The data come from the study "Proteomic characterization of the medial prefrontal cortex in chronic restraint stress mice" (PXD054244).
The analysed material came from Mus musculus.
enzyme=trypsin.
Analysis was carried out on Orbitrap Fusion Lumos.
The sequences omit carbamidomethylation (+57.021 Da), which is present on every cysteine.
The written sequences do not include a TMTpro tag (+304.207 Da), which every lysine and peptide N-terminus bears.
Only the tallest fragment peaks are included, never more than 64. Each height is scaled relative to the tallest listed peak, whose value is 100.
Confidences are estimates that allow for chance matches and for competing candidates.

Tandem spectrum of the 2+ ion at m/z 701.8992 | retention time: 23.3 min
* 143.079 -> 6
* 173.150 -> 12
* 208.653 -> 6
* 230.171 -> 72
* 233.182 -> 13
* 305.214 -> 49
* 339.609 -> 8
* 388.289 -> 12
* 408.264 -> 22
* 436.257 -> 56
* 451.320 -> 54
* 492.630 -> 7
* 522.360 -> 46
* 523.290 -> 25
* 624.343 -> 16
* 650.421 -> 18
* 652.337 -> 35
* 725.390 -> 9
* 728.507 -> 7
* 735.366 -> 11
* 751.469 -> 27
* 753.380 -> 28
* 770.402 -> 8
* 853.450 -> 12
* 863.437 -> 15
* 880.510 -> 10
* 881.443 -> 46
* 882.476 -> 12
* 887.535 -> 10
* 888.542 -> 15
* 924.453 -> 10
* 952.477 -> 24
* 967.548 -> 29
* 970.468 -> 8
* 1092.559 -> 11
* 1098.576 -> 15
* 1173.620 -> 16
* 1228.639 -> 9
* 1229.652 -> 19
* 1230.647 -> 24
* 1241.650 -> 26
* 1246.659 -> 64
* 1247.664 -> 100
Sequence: MSETQAK (99%)
Modifications: only the fixed ones
Elemental formula: C47[13C]14H105N11[15N]4O19S
Calculated mass: 1401.7783 Da
Error: +4.0 ppm
Bonds covered: 6 of 6
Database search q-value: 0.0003
Protein's organism: Mus musculus
Neutral mass: 1401.784 Da
Order not shown by the fragments: none
Identified fragments: 305.21 whole tag | 408.26 a1 | 436.26 b1 | 451.32 y1 | 522.36 y2 | 523.29 b2 | 624.34 a3 | 650.42 y3 | 652.34 b3 | 725.39 a4 | 735.37 b4-18 | 751.47 y4 | 753.38 b4 | 853.45 a5 | 863.44 b5-18 | 880.51 y5 | 881.44 b5 | 952.48 b6 | 967.55 y6